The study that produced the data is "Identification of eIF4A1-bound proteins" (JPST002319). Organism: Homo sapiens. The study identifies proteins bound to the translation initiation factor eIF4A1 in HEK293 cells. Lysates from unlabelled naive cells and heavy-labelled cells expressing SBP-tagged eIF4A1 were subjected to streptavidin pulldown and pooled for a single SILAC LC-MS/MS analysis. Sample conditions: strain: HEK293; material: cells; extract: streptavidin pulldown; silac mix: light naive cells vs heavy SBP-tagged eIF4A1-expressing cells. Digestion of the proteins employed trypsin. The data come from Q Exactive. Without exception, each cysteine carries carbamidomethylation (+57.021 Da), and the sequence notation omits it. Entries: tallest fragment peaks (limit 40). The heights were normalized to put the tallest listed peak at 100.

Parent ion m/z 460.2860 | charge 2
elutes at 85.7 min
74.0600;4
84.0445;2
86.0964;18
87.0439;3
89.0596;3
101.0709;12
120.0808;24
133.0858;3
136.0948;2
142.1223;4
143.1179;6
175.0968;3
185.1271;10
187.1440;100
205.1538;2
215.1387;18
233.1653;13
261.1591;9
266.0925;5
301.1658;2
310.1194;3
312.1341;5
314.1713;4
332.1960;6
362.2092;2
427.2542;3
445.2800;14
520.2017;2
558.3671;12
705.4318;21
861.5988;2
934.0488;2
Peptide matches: {"TLFILFR[Label:13C(6)15N(4)]": "99%"}
PTMs: a heavy SILAC label on R7
Chemical formula: C40[13C]6H72N6[15N]4O9
Calculated mass: 918.5566 Da
Error: +0.9 ppm
Intensity explained: 78%
Bond coverage: 5 of 6
Protein match: Zinc finger CCHC domain-containing protein 3 (ZCCHC3, Q9NUD5)
Residues: 254-260
Protein's organism: Homo sapiens
Neutral mass: 918.557 Da
Matched peaks:
* 74.0600 = a(1)+
* 86.0964 = imm(L/I)
* 120.0808 = imm(F)
* 185.1271 = y(1)+
* 187.1440 = a(2)+
* 215.1387 = b(2)+
* 233.1653 = internal LF-CO
* 261.1591 = internal LF
* 332.1960 = y(2)+
* 362.2092 = b(3)+
* 445.2800 = y(3)+
* 558.3671 = y(4)+
* 705.4318 = y(5)+